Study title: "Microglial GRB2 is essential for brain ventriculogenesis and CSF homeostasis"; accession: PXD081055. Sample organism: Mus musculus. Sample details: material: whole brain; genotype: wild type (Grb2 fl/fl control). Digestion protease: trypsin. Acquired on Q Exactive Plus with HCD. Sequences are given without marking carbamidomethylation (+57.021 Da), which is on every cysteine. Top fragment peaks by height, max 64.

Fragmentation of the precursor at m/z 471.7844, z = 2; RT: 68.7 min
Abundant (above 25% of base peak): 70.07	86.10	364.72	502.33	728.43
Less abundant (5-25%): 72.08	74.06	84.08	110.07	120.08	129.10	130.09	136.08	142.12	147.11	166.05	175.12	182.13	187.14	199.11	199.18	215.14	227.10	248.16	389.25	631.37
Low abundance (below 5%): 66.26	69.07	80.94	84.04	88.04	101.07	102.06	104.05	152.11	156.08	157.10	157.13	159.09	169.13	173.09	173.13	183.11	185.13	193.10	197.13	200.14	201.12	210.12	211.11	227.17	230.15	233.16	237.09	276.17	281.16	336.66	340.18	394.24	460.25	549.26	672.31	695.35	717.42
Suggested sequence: ITPELLTR
Posterior probability: 0.99
Close rivals: n/a
PTMs: none; Formula: C42H75N11O13; Precursor mass error: -0.4 ppm; Cleavages seen: 6 of 7; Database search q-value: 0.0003; From protein: Hexokinase-1 (Hk1, P17710); Position in protein: 380-387; Protein's organism: Mus musculus; Precursor neutral mass: 941.554 Da
Ions assigned: immonium L/I 86.10, immonium P 70.07, y6 728.43, y6++ 364.72, y4 502.33, a2 187.14, y5 631.37, b2 215.14, internal-PE 227.10, internal-TP 199.11, y1 175.12, y3 389.25, internal-LL-CO 199.18, immonium T 74.06, immonium E-H2O 84.04, internal-PEL 340.18, immonium E 102.06, y2 276.17, internal-LL 227.17, b2-H2O 197.13